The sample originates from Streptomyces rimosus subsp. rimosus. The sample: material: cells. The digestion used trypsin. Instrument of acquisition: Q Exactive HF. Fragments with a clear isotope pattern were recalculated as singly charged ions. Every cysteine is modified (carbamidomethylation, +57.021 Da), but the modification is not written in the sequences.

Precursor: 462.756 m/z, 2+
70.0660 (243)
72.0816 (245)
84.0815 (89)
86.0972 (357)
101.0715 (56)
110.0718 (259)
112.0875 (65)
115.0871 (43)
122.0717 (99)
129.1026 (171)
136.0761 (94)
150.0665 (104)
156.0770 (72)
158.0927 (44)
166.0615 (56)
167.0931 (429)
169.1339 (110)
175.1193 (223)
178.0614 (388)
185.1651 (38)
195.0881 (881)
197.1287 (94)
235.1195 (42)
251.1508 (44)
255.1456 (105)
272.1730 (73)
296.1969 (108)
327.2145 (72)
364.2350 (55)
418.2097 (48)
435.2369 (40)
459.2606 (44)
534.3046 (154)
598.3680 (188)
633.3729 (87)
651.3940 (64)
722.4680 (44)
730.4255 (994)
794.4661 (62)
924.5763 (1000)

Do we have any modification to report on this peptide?
No modification to report.

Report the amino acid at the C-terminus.
Arginine, R.

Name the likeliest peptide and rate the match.
1. GHPVVYPR: 99%

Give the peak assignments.
175.1193 y1, 272.1730 y2, 435.2369 y3, 534.3046 y4, 633.3729 y5, 730.4255 y6, 195.0881 b2, 158.0927 y1-17, 255.1456 y2-17, 418.2097 y3-17, 167.0931 a2, 169.1339 internal-PV-28, 197.1287 internal-PV, 235.1195 internal-HP, 296.1969 internal-PVV, 459.2606 internal-PVVY, 70.0660 Imm-P, 72.0816 Imm-V, 110.0718 Imm-H, 112.0875 Imm-R-17, 136.0761 Imm-Y

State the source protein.
Citrate synthase (gltA2, A0ABY3Z882), residues 186 to 193.

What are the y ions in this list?
y1, y2, y3, y4, y5 and y6.

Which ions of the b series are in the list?
b2.